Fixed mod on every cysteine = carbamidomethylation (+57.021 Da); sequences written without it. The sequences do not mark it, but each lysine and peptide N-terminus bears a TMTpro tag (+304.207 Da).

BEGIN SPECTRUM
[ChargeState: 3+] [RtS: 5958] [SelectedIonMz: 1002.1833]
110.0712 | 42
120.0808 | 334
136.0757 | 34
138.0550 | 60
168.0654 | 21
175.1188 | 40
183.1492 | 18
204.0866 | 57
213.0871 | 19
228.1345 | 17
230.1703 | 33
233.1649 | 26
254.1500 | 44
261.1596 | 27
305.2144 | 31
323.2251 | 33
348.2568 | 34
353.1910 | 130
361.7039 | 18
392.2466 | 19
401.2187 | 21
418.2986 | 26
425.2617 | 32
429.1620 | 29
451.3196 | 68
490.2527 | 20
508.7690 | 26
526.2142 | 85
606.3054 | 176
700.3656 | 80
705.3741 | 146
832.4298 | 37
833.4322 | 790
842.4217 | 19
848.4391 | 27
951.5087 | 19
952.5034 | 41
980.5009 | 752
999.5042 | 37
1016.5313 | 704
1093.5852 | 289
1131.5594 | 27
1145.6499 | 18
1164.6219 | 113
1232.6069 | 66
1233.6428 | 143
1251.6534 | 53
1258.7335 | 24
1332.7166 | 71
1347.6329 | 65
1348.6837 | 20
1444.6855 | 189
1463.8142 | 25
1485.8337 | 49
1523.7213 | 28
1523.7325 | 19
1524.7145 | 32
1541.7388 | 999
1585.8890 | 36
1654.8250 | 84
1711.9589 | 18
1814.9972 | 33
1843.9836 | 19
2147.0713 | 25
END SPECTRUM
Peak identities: [(110.0712, "immonium H"), (120.0808, "immonium F"), (175.1188, "y1"), (213.0871, "internal PD"), (228.1345, "internal VQ"), (233.1649, "internal FL-CO"), (261.1596, "internal FL"), (305.2144, "whole tag"), (392.2466, "a1"), (425.2617, "y3"), (429.1620, "internal PDTD"), (508.7690, "y8^2+"), (526.2142, "internal PPDTD"), (606.3054, "b3"), (705.3741, "b4"), (833.4322, "b5"), (848.4391, "y6"), (952.5034, "a6"), (980.5009, "b6"), (999.5042, "y8-NH3"), (1016.5313, "y8"), (1093.5852, "b7"), (1131.5594, "y9"), (1164.6219, "b8"), (1232.6069, "y10"), (1233.6428, "b9-H2O"), (1251.6534, "b9"), (1332.7166, "b10-H2O"), (1347.6329, "y11"), (1444.6855, "y12"), (1463.8142, "b11"), (1523.7325, "y13-H2O"), (1524.7145, "y13-NH3"), (1541.7388, "y13"), (1654.8250, "y14")]
Proposed peptide: DADVQFLASVLPPDTDPAFFEHLR
Estimated probability: 99%
PTMs: only the fixed ones
Elemental formula: C132[13C]7H207N31[15N]2O41
Calculated monoisotopic mass: 3003.5303 Da
Precursor error: -0.7 ppm
Explained intensity: 84%
Cleavages seen: 17 of 23
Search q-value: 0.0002
Observed mass: 3003.528 Da
Residues whose order the peaks leave open: D1-D3, P17-A18, F19-E21, H22-L23

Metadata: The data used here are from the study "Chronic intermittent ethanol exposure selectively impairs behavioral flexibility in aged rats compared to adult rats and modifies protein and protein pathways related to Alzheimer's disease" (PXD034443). The sample was obtained from Rattus norvegicus. Sample conditions: material: hippocampus; time: young adult (8 weeks old at start); tmt mix: ethanol gavage and water gavage rats; fraction: 22. Digestion enzyme: trypsin. Which instrument? Q Exactive HF.